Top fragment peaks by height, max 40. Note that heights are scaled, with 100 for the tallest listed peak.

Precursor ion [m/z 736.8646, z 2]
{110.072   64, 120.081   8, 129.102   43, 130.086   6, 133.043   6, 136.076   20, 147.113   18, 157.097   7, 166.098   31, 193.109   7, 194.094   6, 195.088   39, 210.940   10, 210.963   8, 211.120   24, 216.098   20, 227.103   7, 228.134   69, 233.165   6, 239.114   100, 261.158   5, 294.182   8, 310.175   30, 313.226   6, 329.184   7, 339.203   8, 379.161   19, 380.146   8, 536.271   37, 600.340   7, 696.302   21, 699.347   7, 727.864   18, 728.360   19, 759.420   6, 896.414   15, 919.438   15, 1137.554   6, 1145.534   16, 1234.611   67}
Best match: HTPLQSLC(cam)PEYK, 99%
PTMs: carbamidomethylation on C8
Mass error: +1.2 ppm
Share of listed intensity explained: 70%
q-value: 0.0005
Protein: cysteine-S-conjugate beta-lyase (CD630_26960, Q183D0)
Location: 218-229
Protein's organism: Clostridioides difficile
Observed mass: 1471.715 Da
Order not fixed by the main ion series: H1-T2, L4-Q5, S6-L7, P9-E10
Fragment annotation:
mz,ion
110.072,imm. H
129.102,y(1)-H2O
130.086,y(1)-NH3
133.043,imm. C(cam)
136.076,imm. Y
147.113,y(1)
211.120,a(2)
216.098,int QS
227.103,int PE
239.114,b(2)
310.175,y(2)
329.184,int LQS
339.203,int PLQ
536.271,y(4)
696.302,y(5)
699.347,int PLQSLC(cam)
727.864,prec-H2O^2+
728.360,prec-H2O^2+ isotope
759.420,b(7)-H2O
896.414,y(7)
919.438,b(8)-H2O
1137.554,y(9)
1145.534,b(10)-H2O
1234.611,y(10)

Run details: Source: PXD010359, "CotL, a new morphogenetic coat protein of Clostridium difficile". Sample from Clostridioides difficile 630. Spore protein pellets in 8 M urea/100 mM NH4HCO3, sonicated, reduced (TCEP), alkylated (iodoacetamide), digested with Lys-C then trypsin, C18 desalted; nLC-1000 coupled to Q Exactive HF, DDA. Sample conditions: strain: 630; material: spores; extract: total spore proteins, urea 8 M. The proteins had been digested by trypsin. Spectra from Q Exactive HF, fragmentation method HCD.